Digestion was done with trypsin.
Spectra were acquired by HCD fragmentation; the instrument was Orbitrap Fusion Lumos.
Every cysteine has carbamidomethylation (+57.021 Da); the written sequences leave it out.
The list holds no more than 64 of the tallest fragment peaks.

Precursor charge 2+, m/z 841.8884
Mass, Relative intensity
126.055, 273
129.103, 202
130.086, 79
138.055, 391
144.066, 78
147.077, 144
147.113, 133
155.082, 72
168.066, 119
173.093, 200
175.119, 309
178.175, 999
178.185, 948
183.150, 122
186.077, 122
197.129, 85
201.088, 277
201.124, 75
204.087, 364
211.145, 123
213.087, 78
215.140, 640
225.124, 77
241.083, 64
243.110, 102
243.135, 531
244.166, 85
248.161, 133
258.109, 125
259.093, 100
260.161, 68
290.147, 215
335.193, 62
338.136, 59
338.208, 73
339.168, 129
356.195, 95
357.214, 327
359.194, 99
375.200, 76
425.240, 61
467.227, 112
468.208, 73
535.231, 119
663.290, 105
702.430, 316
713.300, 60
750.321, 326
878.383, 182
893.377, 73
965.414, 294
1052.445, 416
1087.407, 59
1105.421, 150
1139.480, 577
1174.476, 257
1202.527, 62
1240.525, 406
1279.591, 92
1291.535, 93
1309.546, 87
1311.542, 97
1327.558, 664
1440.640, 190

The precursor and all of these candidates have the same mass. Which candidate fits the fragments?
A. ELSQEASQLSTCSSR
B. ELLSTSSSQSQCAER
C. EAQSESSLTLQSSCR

B (ELLSTSSSQSQCAER). b and y ions matched to peaks: 3 for A, 13 for B and 2 for C.

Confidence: near certain, 99%
Ion assignments: y_12 = 1327.558, a_2 = 215.140, y_10 = 1139.480, b_2 = 243.135, y_9 = 1052.445, y_11 = 1240.525, y_6 = 750.321, y_1 = 175.119, y_8 = 965.414, y_13 = 1440.640, y_7 = 878.383, y_4 = 535.231, y_5 = 663.290, y_12-H2O = 1309.546, b_2-H2O = 225.124, y_3 = 375.200, b_3-H2O = 338.208, b_4-H2O = 425.240